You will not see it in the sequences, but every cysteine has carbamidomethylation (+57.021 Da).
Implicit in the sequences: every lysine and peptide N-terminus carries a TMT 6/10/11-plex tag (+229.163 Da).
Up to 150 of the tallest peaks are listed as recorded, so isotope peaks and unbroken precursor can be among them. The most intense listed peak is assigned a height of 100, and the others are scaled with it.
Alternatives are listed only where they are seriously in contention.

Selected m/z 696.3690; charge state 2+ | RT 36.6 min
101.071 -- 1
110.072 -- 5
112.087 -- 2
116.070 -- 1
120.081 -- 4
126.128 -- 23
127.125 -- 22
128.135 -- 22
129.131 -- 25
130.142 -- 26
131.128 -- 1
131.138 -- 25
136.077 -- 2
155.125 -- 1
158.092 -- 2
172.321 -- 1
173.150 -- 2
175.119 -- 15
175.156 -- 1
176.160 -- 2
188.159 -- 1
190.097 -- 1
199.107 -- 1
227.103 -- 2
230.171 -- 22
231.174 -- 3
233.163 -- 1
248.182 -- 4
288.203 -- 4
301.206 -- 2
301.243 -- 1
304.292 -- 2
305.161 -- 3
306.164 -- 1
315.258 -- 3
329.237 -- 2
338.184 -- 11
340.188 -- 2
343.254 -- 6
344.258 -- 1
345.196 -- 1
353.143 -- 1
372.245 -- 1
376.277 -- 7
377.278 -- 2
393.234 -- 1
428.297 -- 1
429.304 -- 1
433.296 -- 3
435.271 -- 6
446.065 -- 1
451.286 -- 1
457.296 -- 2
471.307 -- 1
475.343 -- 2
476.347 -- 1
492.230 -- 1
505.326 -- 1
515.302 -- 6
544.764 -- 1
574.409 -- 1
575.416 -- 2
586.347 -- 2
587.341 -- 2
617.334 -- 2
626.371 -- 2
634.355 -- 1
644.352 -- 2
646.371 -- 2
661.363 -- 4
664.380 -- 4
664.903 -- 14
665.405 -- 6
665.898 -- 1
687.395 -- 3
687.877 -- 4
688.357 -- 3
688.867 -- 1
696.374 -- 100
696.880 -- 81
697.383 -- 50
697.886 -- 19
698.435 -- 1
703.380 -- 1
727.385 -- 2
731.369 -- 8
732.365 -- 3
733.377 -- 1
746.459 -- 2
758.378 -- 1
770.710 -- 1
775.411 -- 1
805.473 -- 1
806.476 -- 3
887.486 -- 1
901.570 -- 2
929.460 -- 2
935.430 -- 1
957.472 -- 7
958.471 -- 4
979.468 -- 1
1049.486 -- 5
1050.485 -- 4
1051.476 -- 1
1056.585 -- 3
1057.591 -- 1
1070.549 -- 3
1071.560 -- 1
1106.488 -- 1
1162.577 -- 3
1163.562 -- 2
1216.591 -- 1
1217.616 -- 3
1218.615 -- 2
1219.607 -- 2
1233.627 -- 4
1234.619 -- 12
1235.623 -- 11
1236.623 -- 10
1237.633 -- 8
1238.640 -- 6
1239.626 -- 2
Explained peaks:
  112.087 R-NH3 immonium
  120.081 F immonium
  126.128 reporter ion
  127.125 reporter ion
  128.135 reporter ion
  129.131 reporter ion
  130.142 reporter ion
  131.138 reporter ion
  158.092 y_1-NH3
  175.119 y_1
  230.171 tag ion
  231.174 tag ion 13C
  305.161 y_2-NH3
  306.164 y_2-NH3 13C
  315.258 a_1
  340.188 int. PEL
  343.254 b_1
  344.258 b_1 13C
  429.304 a_2
  435.271 y_3
  457.296 b_2
  617.334 b_3
  661.363 y_5
  703.380 a_4
  731.369 b_4
  758.378 y_6-NH3
  775.411 y_6
  935.430 y_7
  957.472 b_6
  958.471 b_6 13C
  1049.486 y_8
  1050.485 y_8 13C
  1070.549 b_7
  1071.560 b_7 13C
  1217.616 b_8
  1218.615 b_8 13C
First choice: LNCNPELFR (99%)
Elemental formula: C58[13C]4H99N16[15N]O17S
Calculated mass: 1390.7230 Da
Matched intensity: 36%
Protein match: SEC24 homolog A, COPII coat complex component (Sec24a, D3ZZA8)
Location: 375-383
Measured neutral mass: 1390.723 Da

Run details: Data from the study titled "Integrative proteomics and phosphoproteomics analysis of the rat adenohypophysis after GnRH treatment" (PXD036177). Species of origin: Rattus norvegicus. Recorded for this sample: material: adenohypophysis; multiplexed conditions: negative control and GnRH (gonadorelin) treated. The protease used was trypsin. Acquisition details: instrument Q Exactive HF, fragmentation HCD.